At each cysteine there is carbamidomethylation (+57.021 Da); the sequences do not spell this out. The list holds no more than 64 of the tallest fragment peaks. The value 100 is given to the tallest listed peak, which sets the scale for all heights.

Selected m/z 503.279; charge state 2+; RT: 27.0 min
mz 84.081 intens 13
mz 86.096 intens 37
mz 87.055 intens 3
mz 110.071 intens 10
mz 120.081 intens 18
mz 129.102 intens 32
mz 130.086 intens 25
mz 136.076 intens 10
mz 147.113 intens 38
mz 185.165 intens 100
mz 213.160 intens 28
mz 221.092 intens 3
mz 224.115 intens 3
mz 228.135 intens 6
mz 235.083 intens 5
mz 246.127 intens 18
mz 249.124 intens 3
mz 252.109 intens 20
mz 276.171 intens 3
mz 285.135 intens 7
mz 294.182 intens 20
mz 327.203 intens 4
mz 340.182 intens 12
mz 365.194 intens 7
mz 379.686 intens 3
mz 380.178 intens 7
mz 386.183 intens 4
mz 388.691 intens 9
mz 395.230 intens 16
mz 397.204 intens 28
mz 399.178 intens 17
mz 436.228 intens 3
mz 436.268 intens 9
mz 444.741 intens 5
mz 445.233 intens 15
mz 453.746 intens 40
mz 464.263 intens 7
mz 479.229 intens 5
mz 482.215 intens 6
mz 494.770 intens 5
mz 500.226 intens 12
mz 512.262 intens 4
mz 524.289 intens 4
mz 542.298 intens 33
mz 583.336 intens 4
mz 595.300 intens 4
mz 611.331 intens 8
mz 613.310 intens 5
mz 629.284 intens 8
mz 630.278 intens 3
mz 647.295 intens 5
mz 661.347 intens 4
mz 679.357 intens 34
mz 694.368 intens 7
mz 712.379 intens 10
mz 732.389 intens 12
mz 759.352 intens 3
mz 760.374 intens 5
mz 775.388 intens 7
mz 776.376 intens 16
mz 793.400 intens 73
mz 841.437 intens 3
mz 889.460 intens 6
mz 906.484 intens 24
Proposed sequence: VLNHFTFK - 99%
Modifications: none
Elemental formula: C49H72N12O11
Theoretical neutral mass: 1004.5444 Da
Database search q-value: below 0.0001
Stretches of unproven order: none
Annotation:
84.081,Imm-K-NH3
86.096,Imm-L/I
87.055,Imm-N
110.071,Imm-H
120.081,Imm-F
129.102,y_1-H2O
130.086,y_1-NH3
147.113,y_1
185.165,a_2
213.160,b_2
224.115,int NH-CO
228.135,int LN
249.124,int FT
252.109,int NH
276.171,y_2-H2O
285.135,int HF
294.182,y_2
327.203,b_3
340.182,y_5++
365.194,int LNH
386.183,int HFT
388.691,y_6-NH3++
395.230,y_3
397.204,y_6++
399.178,int NHF
436.268,a_4
444.741,y_7-H2O++
445.233,y_7-NH3++
453.746,y_7++
464.263,b_4
494.770,p-NH3++
500.226,int NHFT
512.262,int LNHF
524.289,y_4-H2O
542.298,y_4
583.336,a_5
611.331,b_5
661.347,y_5-H2O
679.357,y_5
694.368,b_6-H2O
712.379,b_6
775.388,y_6-H2O
776.376,y_6-NH3
793.400,y_6
841.437,b_7-H2O
889.460,y_7-NH3
906.484,y_7

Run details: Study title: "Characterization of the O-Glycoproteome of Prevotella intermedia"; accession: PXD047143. The sample was sourced from Prevotella intermedia ATCC 25611 = DSM 20706. Sample details: strain: ATCC 25611. Peptides were generated by digestion with trypsin. Instrument used: Orbitrap Fusion Lumos.